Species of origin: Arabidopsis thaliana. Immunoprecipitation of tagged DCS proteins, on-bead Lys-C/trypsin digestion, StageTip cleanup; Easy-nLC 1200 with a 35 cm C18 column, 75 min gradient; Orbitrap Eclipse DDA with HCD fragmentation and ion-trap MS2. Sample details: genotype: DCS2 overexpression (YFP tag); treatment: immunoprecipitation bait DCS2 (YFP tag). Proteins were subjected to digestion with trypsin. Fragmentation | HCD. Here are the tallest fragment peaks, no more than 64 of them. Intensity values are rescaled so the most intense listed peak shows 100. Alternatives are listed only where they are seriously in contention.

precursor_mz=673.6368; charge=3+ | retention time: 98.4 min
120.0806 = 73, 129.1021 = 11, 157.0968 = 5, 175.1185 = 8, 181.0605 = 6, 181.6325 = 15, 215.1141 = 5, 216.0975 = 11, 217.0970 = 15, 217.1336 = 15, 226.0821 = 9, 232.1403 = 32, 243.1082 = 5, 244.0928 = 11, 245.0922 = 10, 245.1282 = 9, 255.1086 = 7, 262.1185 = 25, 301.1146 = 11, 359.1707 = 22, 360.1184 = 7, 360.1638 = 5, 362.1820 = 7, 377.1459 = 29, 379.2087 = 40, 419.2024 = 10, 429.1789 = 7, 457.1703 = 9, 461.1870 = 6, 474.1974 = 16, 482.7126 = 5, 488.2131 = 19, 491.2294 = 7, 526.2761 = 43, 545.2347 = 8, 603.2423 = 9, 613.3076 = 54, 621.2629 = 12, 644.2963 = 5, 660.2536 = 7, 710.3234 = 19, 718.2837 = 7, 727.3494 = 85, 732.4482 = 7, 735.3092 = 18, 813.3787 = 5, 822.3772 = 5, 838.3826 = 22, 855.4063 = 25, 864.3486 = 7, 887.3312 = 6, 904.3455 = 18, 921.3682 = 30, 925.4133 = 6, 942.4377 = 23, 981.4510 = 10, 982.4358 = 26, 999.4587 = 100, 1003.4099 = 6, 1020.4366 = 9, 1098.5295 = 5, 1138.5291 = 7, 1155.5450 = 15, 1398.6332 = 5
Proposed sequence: FNDPFNEGVGSQNSFFGR (very strong, 99%)
Elemental formula: C90H123N25O29 | Cleavages seen: 16 of 17 | Measured neutral mass: 2017.889 Da
Annotated peaks: imm F 120.0806, internal GV-CO 129.1021, internal GV 157.0968, y1 175.1185, y2-NH3 215.1141, internal SQ 216.0975, internal PF-CO 217.1336, internal NE-H2O 226.0821, y2 232.1403, internal QN 243.1082, internal NE 244.0928, b2-NH3 245.0922, internal PF 245.1282, b2 262.1185, internal NEG 301.1146, internal PFN 359.1707, b3-NH3 360.1184, y3-NH3 362.1820, b3 377.1459, y3 379.2087, y7-H2O++ 419.2024, b4-NH3 457.1703, b4 474.1974, internal PFNE 488.2131, y9-H2O++ 491.2294, y4 526.2761, internal PFNEG 545.2347, y5 613.3076, b5 621.2629, y6-NH3 710.3234, b6-NH3 718.2837, y6 727.3494, b6 735.3092, y15-NH3++ 813.3787, y7-NH3 838.3826, y7 855.4063, b7 864.3486, b8-NH3 904.3455, b8 921.3682, y8-NH3 925.4133, y8 942.4377, y9-H2O 981.4510, y9-NH3 982.4358, y9 999.4587, b9-NH3 1003.4099, b9 1020.4366, y10 1098.5295, y11-NH3 1138.5291, y11 1155.5450, y13 1398.6332